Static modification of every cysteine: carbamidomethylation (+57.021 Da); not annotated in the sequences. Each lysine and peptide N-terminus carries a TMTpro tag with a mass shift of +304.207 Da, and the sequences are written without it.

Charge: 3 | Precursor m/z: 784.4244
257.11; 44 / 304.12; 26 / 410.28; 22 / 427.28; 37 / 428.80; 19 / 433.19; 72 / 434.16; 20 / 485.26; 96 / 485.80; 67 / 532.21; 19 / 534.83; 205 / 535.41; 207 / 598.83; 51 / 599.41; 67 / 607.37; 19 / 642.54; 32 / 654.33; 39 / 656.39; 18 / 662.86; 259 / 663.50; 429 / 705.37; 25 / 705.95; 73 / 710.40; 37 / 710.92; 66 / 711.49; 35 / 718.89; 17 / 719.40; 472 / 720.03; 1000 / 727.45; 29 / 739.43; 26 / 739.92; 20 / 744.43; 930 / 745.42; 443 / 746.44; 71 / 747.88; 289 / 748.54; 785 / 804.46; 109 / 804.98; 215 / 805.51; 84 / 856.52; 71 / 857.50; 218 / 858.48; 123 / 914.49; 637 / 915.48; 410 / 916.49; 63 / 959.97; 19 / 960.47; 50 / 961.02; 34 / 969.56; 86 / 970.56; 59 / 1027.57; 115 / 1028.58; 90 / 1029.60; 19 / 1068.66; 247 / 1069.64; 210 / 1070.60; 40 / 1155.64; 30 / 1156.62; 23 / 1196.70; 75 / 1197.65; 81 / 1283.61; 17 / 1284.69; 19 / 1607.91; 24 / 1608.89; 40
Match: GFFAELVQQIGLPDVEER
Estimated probability: 99%
Modified residues: only the fixed ones; Molecular formula: C101[13C]7H168N24[15N]2O32; Intensity explained: 67%; Backbone bonds with an ion: 13 of 17; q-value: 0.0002; From protein: Iron-sulfur cluster assembly protein SufD (KY5_1845c, A0A291Q5V2); Protein positions: 362-379; Neutral mass: 2350.251 Da; Residues the ladder does not order: G1-F3, P13-D14, E17-R18
Assigned peaks:
257.11; 44 (unassigned) / 304.12; 26 (y2+) / 410.28; 22 (unassigned) / 427.28; 37 (unassigned) / 428.80; 19 (unassigned) / 433.19; 72 (y3+) / 434.16; 20 (y3+ isotope) / 485.26; 96 (b6++) / 485.80; 67 (unassigned) / 532.21; 19 (y4+) / 534.83; 205 (b7++) / 535.41; 207 (unassigned) / 598.83; 51 (b8++) / 599.41; 67 (unassigned) / 607.37; 19 (unassigned) / 642.54; 32 (y11++) / 654.33; 39 (unassigned) / 656.39; 18 (b3+) / 662.86; 259 (b9++) / 663.50; 429 (unassigned) / 705.37; 25 (unassigned) / 705.95; 73 (unassigned) / 710.40; 37 (unassigned) / 710.92; 66 (unassigned) / 711.49; 35 (unassigned) / 718.89; 17 (unassigned) / 719.40; 472 (b10++) / 720.03; 1000 (unassigned) / 727.45; 29 (b4+) / 739.43; 26 (unassigned) / 739.92; 20 (unassigned) / 744.43; 930 (y6+) / 745.42; 443 (y6+ isotope) / 746.44; 71 (unassigned) / 747.88; 289 (b11++) / 748.54; 785 (y13++) / 804.46; 109 (unassigned) / 804.98; 215 (unassigned) / 805.51; 84 (unassigned) / 856.52; 71 (b5+) / 857.50; 218 (y7+) / 858.48; 123 (y7+ isotope) / 914.49; 637 (y8+) / 915.48; 410 (y8+ isotope) / 916.49; 63 (unassigned) / 959.97; 19 (unassigned) / 960.47; 50 (unassigned) / 961.02; 34 (unassigned) / 969.56; 86 (b6+) / 970.56; 59 (b6+ isotope) / 1027.57; 115 (y9+) / 1028.58; 90 (y9+ isotope) / 1029.60; 19 (unassigned) / 1068.66; 247 (b7+) / 1069.64; 210 (b7+ isotope) / 1070.60; 40 (unassigned) / 1155.64; 30 (y10+) / 1156.62; 23 (y10+ isotope) / 1196.70; 75 (b8+) / 1197.65; 81 (unassigned) / 1283.61; 17 (y11+) / 1284.69; 19 (unassigned) / 1607.91; 24 (b12+) / 1608.89; 40 (unassigned)

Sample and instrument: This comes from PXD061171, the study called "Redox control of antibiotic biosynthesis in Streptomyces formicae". In terms of species, the sample is from Streptomyces formicae. Sample details: material: whole-cell biomass; medium: SFM agar; time: 5 days growth. The enzyme used for digestion was trypsin. Instrument = Orbitrap Eclipse; fragmentation = CID. Low-resolution MS/MS; allow 0.5 m/z on fragment masses.